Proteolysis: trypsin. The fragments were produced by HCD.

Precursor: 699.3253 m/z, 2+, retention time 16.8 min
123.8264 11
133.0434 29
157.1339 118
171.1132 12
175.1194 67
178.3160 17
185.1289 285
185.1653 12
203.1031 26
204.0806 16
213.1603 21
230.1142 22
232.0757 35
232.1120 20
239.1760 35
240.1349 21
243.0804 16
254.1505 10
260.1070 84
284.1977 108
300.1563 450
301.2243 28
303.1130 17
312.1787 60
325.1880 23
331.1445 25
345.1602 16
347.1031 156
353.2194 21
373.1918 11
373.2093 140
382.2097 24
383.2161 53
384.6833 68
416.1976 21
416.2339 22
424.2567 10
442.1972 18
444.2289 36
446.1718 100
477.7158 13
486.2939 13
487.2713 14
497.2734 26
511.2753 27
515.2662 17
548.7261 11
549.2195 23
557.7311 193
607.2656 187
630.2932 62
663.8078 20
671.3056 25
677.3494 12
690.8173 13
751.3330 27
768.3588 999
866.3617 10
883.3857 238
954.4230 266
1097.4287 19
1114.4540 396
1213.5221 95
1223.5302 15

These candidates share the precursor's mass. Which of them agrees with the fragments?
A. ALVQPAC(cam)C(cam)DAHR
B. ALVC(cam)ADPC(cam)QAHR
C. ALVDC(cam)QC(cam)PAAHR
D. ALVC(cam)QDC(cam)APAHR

B, i.e. ALVC(cam)ADPC(cam)QAHR.

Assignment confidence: 99%
Identified fragments: 175.1194 is y1 | 312.1787 is y2 | 383.2161 is y3 | 511.2753 is y4 | 671.3056 is y5 | 768.3588 is y6 | 384.6833 is y6 2+ | 883.3857 is y7 | 442.1972 is y7 2+ | 954.4230 is y8 | 477.7158 is y8 2+ | 1114.4540 is y9 | 557.7311 is y9 2+ | 1213.5221 is y10 | 607.2656 is y10 2+ | 663.8078 is y11 2+ | 185.1289 is b2 | 284.1977 is b3 | 444.2289 is b4 | 515.2662 is b5 | 630.2932 is b6 | 1223.5302 is b11 | 751.3330 is y6-NH3 | 866.3617 is y7-NH3 | 1097.4287 is y9-NH3 | 548.7261 is y9-H2O 2+ | 549.2195 is y9-NH3 2+ | 157.1339 is a2 | 416.2339 is a4 | 487.2713 is a5 | 690.8173 is precursor-NH3 2+ | 185.1653 is int. LV-CO | 204.0806 is int. C(cam)A-CO | 213.1603 is int. LV | 232.0757 is int. C(cam)A | 232.1120 is int. VC(cam)-CO | 260.1070 is int. VC(cam) | 331.1445 is int. VC(cam)A | 347.1031 is int. C(cam)AD | 373.1918 is int. LVC(cam) | 446.1718 is int. VC(cam)AD | 133.0434 is immonium C(cam)